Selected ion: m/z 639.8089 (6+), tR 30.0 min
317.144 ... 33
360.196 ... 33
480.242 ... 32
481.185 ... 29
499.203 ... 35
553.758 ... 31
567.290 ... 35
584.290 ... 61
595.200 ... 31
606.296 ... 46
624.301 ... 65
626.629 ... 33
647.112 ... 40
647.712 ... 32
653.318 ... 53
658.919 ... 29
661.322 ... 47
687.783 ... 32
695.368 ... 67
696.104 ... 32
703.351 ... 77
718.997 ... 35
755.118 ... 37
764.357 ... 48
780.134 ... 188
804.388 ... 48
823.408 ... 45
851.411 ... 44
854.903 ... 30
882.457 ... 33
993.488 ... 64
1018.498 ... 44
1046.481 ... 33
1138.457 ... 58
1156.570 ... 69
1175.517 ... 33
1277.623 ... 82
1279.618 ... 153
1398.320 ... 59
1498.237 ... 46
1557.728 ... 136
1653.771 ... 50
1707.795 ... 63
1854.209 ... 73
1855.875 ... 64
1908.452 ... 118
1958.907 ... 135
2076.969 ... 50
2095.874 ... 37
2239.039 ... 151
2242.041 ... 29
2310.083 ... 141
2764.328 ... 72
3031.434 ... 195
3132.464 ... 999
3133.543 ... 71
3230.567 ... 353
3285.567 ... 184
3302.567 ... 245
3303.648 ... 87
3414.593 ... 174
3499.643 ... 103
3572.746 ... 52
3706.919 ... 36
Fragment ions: 360.196 y4, 584.290 y6, 764.357 y14^2, 653.318 y18^3, 2239.039 y21, 2310.083 y22, 3031.434 y29, 3132.464 y30, 3302.567 y32, 317.144 b3, 2076.969 y19-H2O, 1557.728 y30-H2O^2, 3285.567 y32-NH3, 3499.643 y34-H2O
Top hit: SQTSQAVTGGHTQIQAGSHTETVEQDRSQTVSHGGAR
Reliability: probable
Mods: none; Elemental formula: C153H249N55O61; Calculated monoisotopic mass: 3832.8073 Da; Error: +0.6 ppm; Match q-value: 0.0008; Organism: Homo sapiens; Precursor neutral mass: 3832.810 Da; Residues whose order the peaks leave open: S1-T3, S4-Q5, A6-V7, G9-Q15, G17-H19, T20-V23, E24-V31, S32-H33, G34-R37

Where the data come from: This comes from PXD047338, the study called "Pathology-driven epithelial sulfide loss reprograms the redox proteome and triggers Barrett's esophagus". This sample is of Homo sapiens origin. Experimental condition: material: esophageal biopsy. Digested with trypsin. Instrument used: timsTOF Pro 2.